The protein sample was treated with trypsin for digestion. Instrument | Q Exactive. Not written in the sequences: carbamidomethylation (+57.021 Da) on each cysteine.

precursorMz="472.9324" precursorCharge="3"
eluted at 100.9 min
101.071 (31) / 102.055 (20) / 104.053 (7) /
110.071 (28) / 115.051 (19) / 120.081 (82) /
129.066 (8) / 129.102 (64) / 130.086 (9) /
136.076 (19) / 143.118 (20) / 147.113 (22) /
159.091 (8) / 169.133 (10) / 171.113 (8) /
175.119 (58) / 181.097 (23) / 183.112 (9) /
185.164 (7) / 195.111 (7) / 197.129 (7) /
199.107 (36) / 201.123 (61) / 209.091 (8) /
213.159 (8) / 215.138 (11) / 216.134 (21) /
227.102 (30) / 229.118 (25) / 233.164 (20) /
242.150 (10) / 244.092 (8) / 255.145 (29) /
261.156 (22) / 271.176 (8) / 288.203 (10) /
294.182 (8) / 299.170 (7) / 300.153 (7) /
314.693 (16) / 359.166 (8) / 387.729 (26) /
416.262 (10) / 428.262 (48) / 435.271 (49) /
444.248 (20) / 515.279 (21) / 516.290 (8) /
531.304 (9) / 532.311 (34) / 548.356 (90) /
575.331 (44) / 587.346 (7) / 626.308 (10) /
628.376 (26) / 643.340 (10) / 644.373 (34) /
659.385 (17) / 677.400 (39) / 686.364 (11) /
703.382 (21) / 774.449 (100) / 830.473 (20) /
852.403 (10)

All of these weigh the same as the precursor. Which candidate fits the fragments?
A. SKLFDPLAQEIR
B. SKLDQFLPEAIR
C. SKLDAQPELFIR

Pick C, SKLDAQPELFIR.

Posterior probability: 99%
Fragment ions:
imm. Q: 101.071
imm. E: 102.055
imm. F: 120.081
y1: 175.119
b2-NH3: 199.107
int. LD-CO: 201.123
int. PE-H2O: 209.091
b2: 216.134
int. PE: 227.102
int. LD: 229.118
y2-NH3: 271.176
y2: 288.203
int. LDA: 300.153
y6 2+: 387.729
y3: 435.271
b4: 444.248
b5: 515.279
y4: 548.356
b6-NH3: 626.308
b6: 643.340
y5-H2O: 659.385
y5: 677.400
y6: 774.449
b8-NH3: 852.403